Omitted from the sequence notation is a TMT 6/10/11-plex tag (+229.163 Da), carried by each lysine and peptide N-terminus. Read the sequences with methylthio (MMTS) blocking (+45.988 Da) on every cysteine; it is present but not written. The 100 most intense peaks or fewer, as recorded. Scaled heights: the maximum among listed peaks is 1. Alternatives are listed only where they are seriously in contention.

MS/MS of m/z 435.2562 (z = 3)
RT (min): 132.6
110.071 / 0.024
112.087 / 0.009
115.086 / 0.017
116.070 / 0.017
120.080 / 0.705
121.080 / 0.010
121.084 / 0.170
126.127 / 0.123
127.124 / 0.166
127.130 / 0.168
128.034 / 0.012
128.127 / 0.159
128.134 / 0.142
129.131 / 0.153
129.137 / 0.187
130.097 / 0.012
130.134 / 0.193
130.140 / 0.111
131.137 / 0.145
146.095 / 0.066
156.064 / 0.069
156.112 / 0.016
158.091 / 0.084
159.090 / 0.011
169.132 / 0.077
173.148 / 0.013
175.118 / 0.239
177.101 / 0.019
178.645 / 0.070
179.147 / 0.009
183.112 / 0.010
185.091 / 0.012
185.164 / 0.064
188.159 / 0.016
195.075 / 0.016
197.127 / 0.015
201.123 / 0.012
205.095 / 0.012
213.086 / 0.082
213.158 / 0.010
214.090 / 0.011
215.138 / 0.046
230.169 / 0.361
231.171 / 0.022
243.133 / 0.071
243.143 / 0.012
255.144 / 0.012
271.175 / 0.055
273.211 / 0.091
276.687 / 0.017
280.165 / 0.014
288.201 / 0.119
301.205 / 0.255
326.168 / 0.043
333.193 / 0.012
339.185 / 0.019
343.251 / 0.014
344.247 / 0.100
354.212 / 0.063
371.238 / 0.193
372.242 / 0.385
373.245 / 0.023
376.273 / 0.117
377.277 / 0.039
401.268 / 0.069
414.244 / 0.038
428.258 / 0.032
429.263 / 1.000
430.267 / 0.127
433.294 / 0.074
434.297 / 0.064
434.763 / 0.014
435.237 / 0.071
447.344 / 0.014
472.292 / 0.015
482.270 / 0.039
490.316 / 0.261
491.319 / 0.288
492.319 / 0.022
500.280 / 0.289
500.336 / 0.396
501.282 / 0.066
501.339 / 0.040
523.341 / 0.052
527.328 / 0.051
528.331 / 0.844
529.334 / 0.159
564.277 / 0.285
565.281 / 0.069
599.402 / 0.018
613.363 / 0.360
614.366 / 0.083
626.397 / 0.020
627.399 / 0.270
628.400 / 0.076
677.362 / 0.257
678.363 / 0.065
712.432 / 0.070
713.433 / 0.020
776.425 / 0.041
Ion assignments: 112.087 Imm-R-NH3, 126.127 reporter ion, 127.124 reporter ion, 127.130 reporter ion, 128.127 reporter ion, 128.134 reporter ion, 129.131 reporter ion, 129.137 reporter ion, 130.134 reporter ion, 130.140 reporter ion, 131.137 reporter ion, 158.091 y1-NH3, 175.118 y1, 185.164 int VL-CO, 213.158 int VL, 215.138 int LE-CO, 230.169 whole tag, 231.171 whole tag M+1, 243.133 int LE, 271.175 y2-NH3, 273.211 a1, 288.201 y2, 301.205 b1, 339.185 y5(2+), 344.247 a2, 371.238 y3-CH4SO, 372.242 b2, 373.245 b2 M+1, 401.268 a3, 429.263 b3, 430.267 b3 M+1, 500.280 y4-CH4SO, 500.336 a4, 501.282 y4-CH4SO M+1, 501.339 a4 M+1, 528.331 b4, 529.334 b4 M+1, 564.277 y4, 565.281 y4 M+1, 599.402 a5, 613.363 y5-CH4SO, 614.366 y5-CH4SO M+1, 627.399 b5, 628.400 b5 M+1, 677.362 y5, 678.363 y5 M+1, 712.432 y6-CH4SO, 713.433 y6-CH4SO M+1, 776.425 y6
Match: AAGVVLEM[Oxidation]IR
Match confidence: 99%
Formula: C54[13C]4H103N14[15N]O16S
Calculated mass: 1302.7532 Da
Share of listed intensity explained: 74%
Cleavages seen: 8 of 9
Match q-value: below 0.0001
Observed mass: 1302.747 Da
Order not shown by the fragments: E7-M8

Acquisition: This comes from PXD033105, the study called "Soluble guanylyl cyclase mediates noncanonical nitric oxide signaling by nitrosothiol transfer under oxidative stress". Organisms in this study: Mus musculus and Rattus norvegicus. The study asks how soluble guanylyl cyclase (GC1) alpha subunit transfers nitrosothiols to other proteins (transnitrosation) under oxidative stress, including to oxidized thioredoxin 1 and RhoA. Cysteine S-nitrosation targets were identified by TMT-labelled quantitative proteomics with biotin-switch enrichment of modified peptides. The proteins were cleaved with trypsin. The peptides were measured on Q Exactive HF.